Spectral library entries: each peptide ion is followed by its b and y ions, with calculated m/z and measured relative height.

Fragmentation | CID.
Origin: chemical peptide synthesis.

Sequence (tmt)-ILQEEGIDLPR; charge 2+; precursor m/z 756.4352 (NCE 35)
<pre>
272.172 <5> <y2>
343.254 <16> <b1>
385.256 <64> <y3>
456.338 <13> <b2>
500.283 <3> <y4>
584.397 <12> <b3>
585.312 <2> <y10²⁺>
613.367 <1> <y5>
670.388 <21> <y6>
713.440 <17> <b4>
799.431 <14> <y7>
842.482 <20> <b5>
899.504 <9> <b6>
928.473 <8> <y8>
1012.588 <7> <b7>
1056.532 <10> <y9>
1127.615 <100> <b8>
1169.616 <31> <y10>
1240.699 <15> <b9>
1337.751 <2> <b10>
</pre>

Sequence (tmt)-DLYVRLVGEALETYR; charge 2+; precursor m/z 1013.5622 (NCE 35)
<pre>
345.197 <3> <b1>
439.230 <5> <y3>
458.281 <2> <b2>
621.345 <4> <b3>
637.869 <2> <b9²⁺>
673.388 <2> <b10²⁺>
720.413 <2> <b4>
729.930 <1> <b11²⁺>
752.394 <9> <y6>
784.925 <1> <y13²⁺>
794.451 <5> <b12²⁺>
841.467 <100> <y14²⁺>
844.975 <3> <b13²⁺>
876.514 <2> <b5>
881.436 <1> <y7>
926.506 <3> <b14²⁺>
938.458 <5> <y8>
1037.526 <3> <y9>
1088.667 <1> <b7>
1145.688 <1> <b8>
1150.610 <7> <y10>
1274.731 <7> <b9>
1345.768 <2> <b10>
1458.852 <1> <b11>
1568.843 <1> <y13>
1587.894 <5> <b12>
1852.005 <2> <b14>
</pre>

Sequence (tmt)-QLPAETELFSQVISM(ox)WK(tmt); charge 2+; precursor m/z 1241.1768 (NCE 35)
<pre>
358.229 <33> <b1>
376.276 <17> <y1>
471.313 <100> <b2>
562.355 <33> <y2>
639.403 <17> <b4>
768.445 <50> <b5>
796.422 <50> <y4>
909.507 <33> <y5>
998.536 <67> <b7>
1008.575 <33> <y6>
1111.620 <67> <b8>
1223.666 <50> <y8>
1258.688 <50> <b9>
1345.720 <17> <b10>
1370.734 <33> <y9>
1473.779 <33> <b11>
1483.818 <33> <y10>
1572.847 <50> <b12>
1685.931 <67> <b13>
1713.908 <33> <y12>
</pre>

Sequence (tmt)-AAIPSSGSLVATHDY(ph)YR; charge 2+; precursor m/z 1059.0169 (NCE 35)
<pre>
301.207 <4> <b1>
372.244 <40> <b2>
485.328 <95> <b3>
581.212 <24> <y3>
582.381 <9> <b4>
652.787 <1> <y10²⁺>
669.413 <7> <b5>
696.239 <10> <y4>
711.401 <1> <b13²⁺>
724.814 <2> <y12²⁺>
756.445 <7> <b6>
768.330 <3> <y13²⁺>
768.915 <4> <b14²⁺>
813.467 <7> <b7>
816.856 <6> <y14²⁺>
833.298 <17> <y5>
873.398 <2> <y15²⁺>
890.429 <5> <b15²⁺>
900.499 <12> <b8>
908.917 <5> <y16²⁺>
934.345 <29> <y6>
971.961 <7> <b16²⁺>
1005.383 <63> <y7>
1013.583 <24> <b9>
1104.451 <12> <y8>
1112.651 <30> <b10>
1183.688 <19> <b11>
1217.535 <4> <y9>
1284.736 <10> <b12>
1304.567 <4> <y10>
1361.589 <10> <y11>
1421.795 <5> <b13>
1448.621 <8> <y12>
1535.653 <28> <y13>
1536.822 <24> <b14>
1632.705 <100> <y14>
1745.789 <6> <y15>
1816.827 <3> <y16>
1942.915 <4> <b16>
</pre>

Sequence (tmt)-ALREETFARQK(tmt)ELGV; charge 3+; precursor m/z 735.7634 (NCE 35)
<pre>
301.207 <3> <b1>
414.291 <5> <b2>
529.830 <2> <y7²⁺>
538.801 <2> <b7²⁺>
565.348 <3> <y8²⁺>
570.393 <8> <b3>
574.319 <3> <b8²⁺>
638.882 <6> <y9²⁺>
652.370 <6> <b9²⁺>
689.406 <48> <y10²⁺>
699.435 <11> <b4>
716.399 <100> <b10²⁺>
753.927 <17> <y11²⁺>
774.492 <5> <y5>
818.449 <9> <y12²⁺>
828.478 <17> <b5>
895.028 <3> <b11²⁺>
896.499 <3> <y13²⁺>
902.551 <9> <y6>
929.525 <3> <b6>
953.041 <5> <y14²⁺>
959.549 <3> <b12²⁺>
1016.091 <34> <b13²⁺>
1147.631 <2> <b8>
</pre>

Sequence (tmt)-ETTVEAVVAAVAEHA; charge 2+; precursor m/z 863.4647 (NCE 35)
<pre>
356.156 <3> <y3>
359.213 <3> <b1>
384.206 <2> <y8²⁺>
427.194 <8> <y4>
460.260 <2> <b2>
526.262 <5> <y5>
533.780 <2> <y11²⁺>
561.308 <8> <b3>
597.299 <6> <y6>
633.838 <7> <y13²⁺>
660.377 <15> <b4>
668.336 <11> <y7>
684.362 <3> <y14²⁺>
767.405 <13> <y8>
789.419 <34> <b5>
818.941 <100> <b14²⁺>
937.510 <4> <y10>
959.525 <26> <b7>
1058.593 <29> <b8>
1066.553 <5> <y11>
1129.630 <18> <b9>
1165.621 <3> <y12>
1200.667 <24> <b10>
1266.669 <2> <y13>
1299.736 <17> <b11>
1367.717 <5> <y14>
1370.773 <9> <b12>
1499.815 <22> <b13>
</pre>

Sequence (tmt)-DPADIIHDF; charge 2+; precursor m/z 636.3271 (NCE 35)
<pre>
281.113 <1> <y2>
345.197 <11> <b1>
415.706 <1> <y7²⁺>
418.172 <26> <y3>
496.274 <37> <b7²⁺>
513.287 <2> <b3>
531.256 <5> <y4>
553.788 <100> <b8²⁺>
644.340 <5> <y5>
741.398 <21> <b5>
854.482 <67> <b6>
927.457 <8> <y8>
991.541 <1> <b7>
</pre>

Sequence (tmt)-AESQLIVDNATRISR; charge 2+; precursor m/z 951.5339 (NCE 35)
<pre>
301.207 <2> <b1>
375.235 <4> <y3>
409.236 <1> <y7²⁺>
430.250 <11> <b2>
517.282 <7> <b3>
572.825 <2> <y10²⁺>
645.341 <12> <b4>
703.421 <4> <y6>
736.913 <23> <y13²⁺>
758.425 <20> <b5>
764.420 <6> <b12²⁺>
801.434 <10> <y14²⁺>
817.464 <86> <y7>
820.962 <4> <b13²⁺>
864.478 <29> <b14²⁺>
871.509 <37> <b6>
932.491 <4> <y8>
970.577 <9> <b7>
1031.559 <7> <y9>
1085.604 <100> <b8>
1144.643 <3> <y10>
1199.647 <3> <b9>
1257.727 <2> <y11>
1270.684 <4> <b10>
1371.732 <2> <b11>
1385.786 <2> <y12>
1472.818 <5> <y13>
1527.833 <4> <b12>
1601.861 <2> <y14>
1640.917 <1> <b13>
1727.949 <7> <b14>
</pre>

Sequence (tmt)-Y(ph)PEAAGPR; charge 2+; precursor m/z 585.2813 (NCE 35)
<pre>
175.119 <16> <y1>
200.619 <8> <y4²⁺>
272.172 <20> <y2>
329.193 <35> <y3>
349.185 <4> <y7²⁺>
400.230 <35> <y4>
471.267 <100> <y5>
473.200 <75> <b1>
570.253 <90> <b2>
600.310 <3> <y6>
697.363 <80> <y7>
699.295 <74> <b3>
770.332 <41> <b4>
841.369 <75> <b5>
898.391 <53> <b6>
995.444 <35> <b7>
</pre>

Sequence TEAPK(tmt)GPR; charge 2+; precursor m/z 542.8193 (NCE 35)
<pre>
231.098 <2> <b2>
272.172 <1> <y2>
329.193 <2> <y3>
392.256 <5> <y5²⁺>
427.774 <100> <y6²⁺>
492.295 <2> <y7²⁺>
756.445 <1> <b5>
783.504 <3> <y5>
813.467 <1> <b6>
854.541 <1> <y6>
910.520 <1> <b7>
</pre>